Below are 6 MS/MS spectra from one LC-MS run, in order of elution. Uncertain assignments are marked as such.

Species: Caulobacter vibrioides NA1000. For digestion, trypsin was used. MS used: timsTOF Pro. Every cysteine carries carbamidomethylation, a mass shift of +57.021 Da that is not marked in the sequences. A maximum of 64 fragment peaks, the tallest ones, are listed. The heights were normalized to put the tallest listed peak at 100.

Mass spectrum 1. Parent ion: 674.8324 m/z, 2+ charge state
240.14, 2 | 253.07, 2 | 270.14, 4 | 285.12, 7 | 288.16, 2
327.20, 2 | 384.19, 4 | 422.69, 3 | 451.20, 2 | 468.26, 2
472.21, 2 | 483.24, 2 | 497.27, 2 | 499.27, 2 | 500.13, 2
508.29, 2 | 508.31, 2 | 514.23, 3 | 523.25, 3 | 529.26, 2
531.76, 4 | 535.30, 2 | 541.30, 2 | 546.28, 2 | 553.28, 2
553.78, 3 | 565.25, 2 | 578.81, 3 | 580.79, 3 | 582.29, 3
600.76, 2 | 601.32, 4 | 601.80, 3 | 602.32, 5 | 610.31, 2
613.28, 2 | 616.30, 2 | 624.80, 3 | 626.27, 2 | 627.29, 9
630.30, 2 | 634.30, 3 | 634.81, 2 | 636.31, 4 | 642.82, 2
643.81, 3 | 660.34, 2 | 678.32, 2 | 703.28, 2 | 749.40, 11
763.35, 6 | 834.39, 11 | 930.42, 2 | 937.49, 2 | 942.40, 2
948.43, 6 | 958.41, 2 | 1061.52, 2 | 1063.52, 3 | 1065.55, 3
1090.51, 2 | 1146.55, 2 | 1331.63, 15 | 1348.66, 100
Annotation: 1348.66 parent; 834.39 y7; 285.12 y2; 948.43 y8; 763.35 y6; 384.19 y3; 601.32 b11++; 270.14 b3-H2O; 580.79 y10++; 497.27 b5-H2O; 1061.52 y9; 288.16 b3; 483.24 b9++; 930.42 y8-H2O
Possible sequences:
* TSVLNAHNQVHE (high)
Modified residues: none | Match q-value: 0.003 | Residues the ladder does not order: T1-S2, H7-Q9

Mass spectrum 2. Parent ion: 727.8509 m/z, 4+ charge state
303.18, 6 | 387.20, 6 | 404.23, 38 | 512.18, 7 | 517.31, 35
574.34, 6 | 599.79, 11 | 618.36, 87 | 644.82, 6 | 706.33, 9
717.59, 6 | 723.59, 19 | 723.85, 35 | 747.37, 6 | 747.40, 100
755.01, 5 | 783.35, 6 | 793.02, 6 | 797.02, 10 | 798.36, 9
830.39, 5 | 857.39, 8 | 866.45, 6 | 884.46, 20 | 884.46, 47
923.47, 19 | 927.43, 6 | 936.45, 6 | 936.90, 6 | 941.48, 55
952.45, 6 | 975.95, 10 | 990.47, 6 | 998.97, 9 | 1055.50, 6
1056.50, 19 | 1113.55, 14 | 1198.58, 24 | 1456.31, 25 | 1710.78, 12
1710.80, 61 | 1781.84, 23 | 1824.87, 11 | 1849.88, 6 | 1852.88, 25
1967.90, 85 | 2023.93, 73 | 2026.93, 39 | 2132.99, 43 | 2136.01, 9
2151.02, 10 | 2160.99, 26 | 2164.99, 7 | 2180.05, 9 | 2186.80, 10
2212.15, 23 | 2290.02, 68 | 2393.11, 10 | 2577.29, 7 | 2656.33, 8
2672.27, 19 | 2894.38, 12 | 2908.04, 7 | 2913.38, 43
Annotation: 747.40 y7; 618.36 y6; 1967.90 b19; 1710.80 b16; 941.48 y9; 884.46 y8; 2132.99 y21-NH3; 404.23 y4; 517.31 y5; 723.85 parent-NH3++++ isotope; 1852.88 b18; 1198.58 y12; 1781.84 b17; 1056.50 y10; 723.59 parent-NH3++++; 923.47 y9-H2O; 2672.27 y26-H2O; 1113.55 b10; 599.79 y12++; 1824.87 a18; 975.95 b19-NH3++; 644.82 y25++++; 303.18 y3; 866.45 y8-H2O; 387.20 y4-NH3
Possible sequences:
* SMNNVGRPTRPEAANDAAN(deam)GHETLTGAR (fairly high)
Modified residues: deamidation on N19 | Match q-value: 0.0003 | Residues the ladder does not order: S1-N3, N4-R10, P11-D16, G26-R28

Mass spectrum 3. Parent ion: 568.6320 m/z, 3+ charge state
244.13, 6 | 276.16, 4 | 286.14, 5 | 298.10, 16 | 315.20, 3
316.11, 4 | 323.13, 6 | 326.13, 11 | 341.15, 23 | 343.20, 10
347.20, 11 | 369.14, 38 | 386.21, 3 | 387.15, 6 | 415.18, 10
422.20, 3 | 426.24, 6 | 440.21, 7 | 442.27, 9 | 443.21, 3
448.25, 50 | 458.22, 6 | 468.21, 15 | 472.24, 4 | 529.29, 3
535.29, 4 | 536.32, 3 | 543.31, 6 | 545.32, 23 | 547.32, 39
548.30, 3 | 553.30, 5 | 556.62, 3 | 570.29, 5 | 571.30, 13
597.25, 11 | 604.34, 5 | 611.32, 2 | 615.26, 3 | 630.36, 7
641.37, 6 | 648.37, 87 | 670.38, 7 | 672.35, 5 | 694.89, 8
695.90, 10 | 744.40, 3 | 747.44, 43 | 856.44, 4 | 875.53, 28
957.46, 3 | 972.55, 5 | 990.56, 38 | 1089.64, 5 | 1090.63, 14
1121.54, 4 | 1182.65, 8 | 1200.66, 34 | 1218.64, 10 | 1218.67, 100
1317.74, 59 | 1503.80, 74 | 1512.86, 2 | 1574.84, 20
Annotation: 1218.67 y11; 648.37 y6; 1503.80 y14; 1317.74 y12; 448.25 y4; 747.44 y7; 547.32 y5; 369.14 b4-H2O; 990.56 y9; 1200.66 y11-H2O; 875.53 y8; 545.32 y10++; 1574.84 y15; 298.10 b3-H2O; 468.21 b5-H2O; 347.20 y3; 597.25 b6-H2O; 343.20 internal VDK; 415.18 internal DAVE; 442.27 internal VDKV; 694.89 y13++; 630.36 y6-H2O; 387.15 b4; 972.55 y9-H2O; 1089.64 y10; 570.29 b11-H2O++; 472.24 internal EVDK; 316.11 b3; 276.16 y2; 443.21 internal VEVD; 536.32 y10-H2O++; 615.26 b6; 957.46 b9
Possible sequences:
* EADAVEVDKVTVTATR (high)
Modified residues: none | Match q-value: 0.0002 | Residues the ladder does not order: T15-R16

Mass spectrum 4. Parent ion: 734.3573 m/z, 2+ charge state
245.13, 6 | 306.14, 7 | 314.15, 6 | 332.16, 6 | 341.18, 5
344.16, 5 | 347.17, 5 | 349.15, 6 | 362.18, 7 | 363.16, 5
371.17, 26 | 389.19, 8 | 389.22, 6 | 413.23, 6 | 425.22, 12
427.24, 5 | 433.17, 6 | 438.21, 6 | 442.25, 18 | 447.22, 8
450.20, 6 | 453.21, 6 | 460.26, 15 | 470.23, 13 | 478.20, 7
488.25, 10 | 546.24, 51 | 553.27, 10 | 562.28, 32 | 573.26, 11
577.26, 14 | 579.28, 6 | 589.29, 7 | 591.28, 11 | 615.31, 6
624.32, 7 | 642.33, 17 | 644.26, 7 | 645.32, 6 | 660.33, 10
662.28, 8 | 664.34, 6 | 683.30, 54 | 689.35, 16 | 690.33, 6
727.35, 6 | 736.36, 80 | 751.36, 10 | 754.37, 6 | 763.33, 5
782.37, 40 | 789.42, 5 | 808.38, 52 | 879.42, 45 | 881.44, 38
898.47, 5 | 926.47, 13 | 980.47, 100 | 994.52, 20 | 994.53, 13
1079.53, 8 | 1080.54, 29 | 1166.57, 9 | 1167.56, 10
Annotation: 980.47 y10; 808.38 y8; 879.42 y9; 371.17 b4-H2O; 642.33 b7-H2O; 460.26 a5; 470.23 b5-H2O; 660.33 b7; 488.25 b5; 751.36 y7; 1166.57 y12; 1079.53 y11; 389.19 b4; 589.29 b6; 433.17 internal YT(-h2o)DA; 579.28 y5
Possible sequences:
* GPFSVTAGATYT(-h2o)DAK (low)
* GPFSVTAGATYTD(-h2o)AK (very low)
* GPFSVTAGAT(-h2o)YTDAK (very low)

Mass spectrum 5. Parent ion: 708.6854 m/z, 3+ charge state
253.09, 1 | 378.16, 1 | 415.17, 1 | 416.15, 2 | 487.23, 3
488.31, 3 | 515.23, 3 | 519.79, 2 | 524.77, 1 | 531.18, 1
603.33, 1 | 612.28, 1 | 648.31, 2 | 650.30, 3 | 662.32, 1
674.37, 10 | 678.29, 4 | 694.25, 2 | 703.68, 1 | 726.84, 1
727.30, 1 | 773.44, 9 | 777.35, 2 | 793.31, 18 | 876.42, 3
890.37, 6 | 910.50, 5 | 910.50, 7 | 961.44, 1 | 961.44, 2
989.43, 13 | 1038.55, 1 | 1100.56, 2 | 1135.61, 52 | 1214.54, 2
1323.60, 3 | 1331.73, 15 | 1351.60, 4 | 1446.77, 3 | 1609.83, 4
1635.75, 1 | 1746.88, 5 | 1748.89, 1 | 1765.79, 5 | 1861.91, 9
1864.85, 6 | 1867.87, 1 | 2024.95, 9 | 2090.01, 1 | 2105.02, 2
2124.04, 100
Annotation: 2124.04 parent; 1135.61 y10; 793.31 b6; 1331.73 y12; 989.43 b8; 674.37 y6; 2024.95 y17; 773.44 y7; 1861.91 y16; 910.50 y8; 1864.85 b16; 890.37 b7; 1746.88 y15; 1765.79 b15; 1351.60 b11; 678.29 b5; 1609.83 y14; 515.23 b4; 650.30 a5; 488.31 y4; 487.23 a4; 1446.77 y13; 1214.54 b10; 648.31 internal PQHVAD; 519.79 y9++; 416.15 internal YDH; 531.18 internal DHYD; 1038.55 y9; 961.44 a8; 378.16 b3; 603.33 y5
Possible sequences:
* VYDHYDPVPQHVADEVIK (high)
Modified residues: none | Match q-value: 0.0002 | Residues the ladder does not order: I17-K18

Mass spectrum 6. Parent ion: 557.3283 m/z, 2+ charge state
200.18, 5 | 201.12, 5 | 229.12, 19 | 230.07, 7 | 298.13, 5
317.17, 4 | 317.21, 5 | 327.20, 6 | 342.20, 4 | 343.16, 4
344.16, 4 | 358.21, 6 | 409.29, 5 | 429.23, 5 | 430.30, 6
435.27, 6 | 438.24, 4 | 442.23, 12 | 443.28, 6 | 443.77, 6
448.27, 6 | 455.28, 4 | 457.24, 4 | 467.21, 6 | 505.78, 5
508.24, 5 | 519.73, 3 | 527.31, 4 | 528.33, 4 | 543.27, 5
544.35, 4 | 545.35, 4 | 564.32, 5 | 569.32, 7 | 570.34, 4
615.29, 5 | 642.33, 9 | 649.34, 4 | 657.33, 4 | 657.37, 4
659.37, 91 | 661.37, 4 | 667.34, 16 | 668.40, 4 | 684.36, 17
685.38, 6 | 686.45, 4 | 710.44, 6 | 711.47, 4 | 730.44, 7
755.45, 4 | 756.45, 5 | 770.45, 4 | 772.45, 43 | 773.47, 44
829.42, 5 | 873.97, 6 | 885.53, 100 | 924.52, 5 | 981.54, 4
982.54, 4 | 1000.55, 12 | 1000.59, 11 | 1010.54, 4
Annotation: 885.53 y8; 659.37 y6; 772.45 y7; 229.12 b2; 684.36 b6; 667.34 b6-NH3; 442.23 internal N(deam)NLV; 642.33 y6-NH3; 230.07 internal N(deam)N; 430.30 y4; 443.28 y8++; 327.20 internal NLV; 317.21 y3; 201.12 a2; 982.54 y9-H2O; 342.20 b3; 544.35 y5; 343.16 internal LN(deam)N; 455.28 b4; 527.31 y5-NH3
Possible sequences:
* LDLLN(deam)NLVAK (medium)
* LDLLNN(deam)LVAK (very low)